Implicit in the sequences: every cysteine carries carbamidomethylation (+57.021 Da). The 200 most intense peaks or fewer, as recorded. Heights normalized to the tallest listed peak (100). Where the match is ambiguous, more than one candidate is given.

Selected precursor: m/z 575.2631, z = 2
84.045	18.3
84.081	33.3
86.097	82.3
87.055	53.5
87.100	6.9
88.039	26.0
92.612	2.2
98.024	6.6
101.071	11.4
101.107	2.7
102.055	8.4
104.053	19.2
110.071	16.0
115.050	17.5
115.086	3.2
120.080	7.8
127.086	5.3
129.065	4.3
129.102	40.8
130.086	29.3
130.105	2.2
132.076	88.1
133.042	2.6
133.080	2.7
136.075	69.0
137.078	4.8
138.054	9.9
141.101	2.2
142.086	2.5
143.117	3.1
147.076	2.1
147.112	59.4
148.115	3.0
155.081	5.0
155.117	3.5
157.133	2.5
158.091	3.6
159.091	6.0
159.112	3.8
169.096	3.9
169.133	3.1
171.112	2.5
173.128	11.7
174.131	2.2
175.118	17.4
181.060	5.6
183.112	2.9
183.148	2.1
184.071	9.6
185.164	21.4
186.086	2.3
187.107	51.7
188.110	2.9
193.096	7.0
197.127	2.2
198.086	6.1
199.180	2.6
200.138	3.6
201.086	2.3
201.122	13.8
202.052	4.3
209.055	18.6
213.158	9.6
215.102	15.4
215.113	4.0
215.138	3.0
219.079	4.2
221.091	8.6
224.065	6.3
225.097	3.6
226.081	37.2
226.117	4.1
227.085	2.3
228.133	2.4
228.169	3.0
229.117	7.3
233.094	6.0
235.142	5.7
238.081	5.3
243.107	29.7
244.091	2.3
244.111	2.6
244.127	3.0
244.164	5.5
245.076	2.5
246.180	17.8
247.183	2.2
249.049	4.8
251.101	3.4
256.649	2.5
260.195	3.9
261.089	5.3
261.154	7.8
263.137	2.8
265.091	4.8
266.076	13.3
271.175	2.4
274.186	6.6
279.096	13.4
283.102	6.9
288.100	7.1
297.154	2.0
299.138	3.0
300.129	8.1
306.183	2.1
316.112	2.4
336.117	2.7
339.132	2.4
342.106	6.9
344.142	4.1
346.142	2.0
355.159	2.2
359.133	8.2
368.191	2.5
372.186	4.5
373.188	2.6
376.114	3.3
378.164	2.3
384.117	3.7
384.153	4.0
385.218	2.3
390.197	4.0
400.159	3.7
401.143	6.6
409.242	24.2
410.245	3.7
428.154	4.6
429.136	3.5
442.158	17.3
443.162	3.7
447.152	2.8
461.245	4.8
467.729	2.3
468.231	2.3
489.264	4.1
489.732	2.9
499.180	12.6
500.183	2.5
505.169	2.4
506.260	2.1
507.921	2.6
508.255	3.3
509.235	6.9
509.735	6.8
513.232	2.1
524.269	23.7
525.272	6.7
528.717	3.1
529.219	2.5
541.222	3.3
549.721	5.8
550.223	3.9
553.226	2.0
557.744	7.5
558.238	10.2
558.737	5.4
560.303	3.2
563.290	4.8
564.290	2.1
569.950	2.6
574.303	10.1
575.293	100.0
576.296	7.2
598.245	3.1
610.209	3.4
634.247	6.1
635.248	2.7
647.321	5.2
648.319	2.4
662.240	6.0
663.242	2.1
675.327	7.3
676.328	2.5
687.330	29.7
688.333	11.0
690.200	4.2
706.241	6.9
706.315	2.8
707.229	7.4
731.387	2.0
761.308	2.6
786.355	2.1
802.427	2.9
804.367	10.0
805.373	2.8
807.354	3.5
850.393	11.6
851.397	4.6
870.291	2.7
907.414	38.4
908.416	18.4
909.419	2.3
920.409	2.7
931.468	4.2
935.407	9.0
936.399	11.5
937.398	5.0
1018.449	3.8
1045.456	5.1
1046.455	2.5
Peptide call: DVMEDAVENK (prob. 0.90)
Chemical formula: C46H76N12O20S; Calculated monoisotopic mass: 1148.5020 Da; Precursor mass error: +8.4 ppm; Explained intensity: 24%; Bonds covered: 8 of 9; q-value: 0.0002; Taxon: Sparus aurata
Peaks accounted for: [(84.05, "imm E-H2O"), (84.08, "imm K-NH3"), (87.06, "imm N"), (88.04, "a(1)"), (101.11, "imm K"), (102.06, "imm E"), (104.05, "imm M"), (129.10, "y(1)-H2O"), (130.09, "y(1)-NH3"), (130.11, "y(1)-H2O+i"), (147.11, "y(1)"), (148.12, "y(1)+i"), (187.11, "a(2)"), (188.11, "a(2)+i"), (215.10, "b(2)"), (244.13, "y(2)-NH3"), (261.15, "y(2)"), (346.14, "b(3)"), (372.19, "y(3)-H2O"), (390.20, "y(3)"), (489.26, "y(4)"), (560.30, "y(5)"), (675.33, "y(6)"), (676.33, "y(6)+i"), (786.36, "y(7)-H2O"), (804.37, "y(7)"), (805.37, "y(7)+i"), (935.41, "y(8)")]
Probable second peptide in the scan: NQGYYDYVK (2+), giving b(2) 243.11, y(2) 246.18, b(3) 300.13, y(3) 409.24, y(4) 524.27, y(5) 687.33, y(6) 850.39, y(7) 907.41

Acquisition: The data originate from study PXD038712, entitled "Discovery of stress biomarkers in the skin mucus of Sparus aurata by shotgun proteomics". Sampled organism(s): Sparus aurata. Recorded for this sample: material: skin mucus; treatment: hypoxia. enzyme=trypsin. The spectra were recorded on Q Exactive.